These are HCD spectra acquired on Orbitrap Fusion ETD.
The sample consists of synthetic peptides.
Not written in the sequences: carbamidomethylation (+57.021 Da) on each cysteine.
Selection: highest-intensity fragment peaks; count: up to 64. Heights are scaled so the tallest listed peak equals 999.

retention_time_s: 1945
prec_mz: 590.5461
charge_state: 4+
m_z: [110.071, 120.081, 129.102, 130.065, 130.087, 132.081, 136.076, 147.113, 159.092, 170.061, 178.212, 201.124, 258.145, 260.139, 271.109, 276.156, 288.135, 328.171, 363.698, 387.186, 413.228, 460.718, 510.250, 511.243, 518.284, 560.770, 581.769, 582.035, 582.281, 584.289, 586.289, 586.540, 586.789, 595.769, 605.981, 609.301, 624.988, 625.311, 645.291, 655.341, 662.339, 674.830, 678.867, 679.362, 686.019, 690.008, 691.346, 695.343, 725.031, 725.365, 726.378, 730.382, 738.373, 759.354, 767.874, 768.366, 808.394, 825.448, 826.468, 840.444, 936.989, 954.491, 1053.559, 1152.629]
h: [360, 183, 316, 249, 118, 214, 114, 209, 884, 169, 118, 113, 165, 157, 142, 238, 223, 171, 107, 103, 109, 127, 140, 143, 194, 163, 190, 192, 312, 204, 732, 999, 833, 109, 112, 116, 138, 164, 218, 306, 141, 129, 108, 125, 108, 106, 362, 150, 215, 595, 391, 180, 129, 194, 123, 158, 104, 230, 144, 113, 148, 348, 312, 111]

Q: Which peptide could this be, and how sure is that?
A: WTAQGHANHGFVVEVAHLEEK 99%

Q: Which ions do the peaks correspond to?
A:
110.071 imm(H)
120.081 imm(F)
129.102 y1-H2O+
130.065 y2-NH3++
130.087 y1-NH3+
147.113 y1+
159.092 imm(W)
258.145 y2-H2O+
260.139 a2+
276.156 y2+
288.135 b2+
328.171 y5++
363.698 y6++
387.186 y3-H2O+
413.228 y7++
518.284 y4+
586.289 p-NH3++++
586.540 p-NH3++++ isotope
586.789 p-NH3++++ 2nd isotope
595.769 b11-NH3++
605.981 y16+++
624.988 y17+++
645.291 b12-NH3++
655.341 y5+
678.867 y12++
679.362 y12++ isotope
691.346 y19+++
695.343 b19+++
725.031 y20+++
726.378 y6+
759.354 b14-NH3++
767.874 b14++
768.366 b14++ isotope
825.448 y7+
954.491 y8+
1053.559 y9+
1152.629 y10+

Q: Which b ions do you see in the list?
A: b2, b14 and b19.

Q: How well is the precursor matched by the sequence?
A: theoretical_mz=590.5449; error=+2.0 ppm.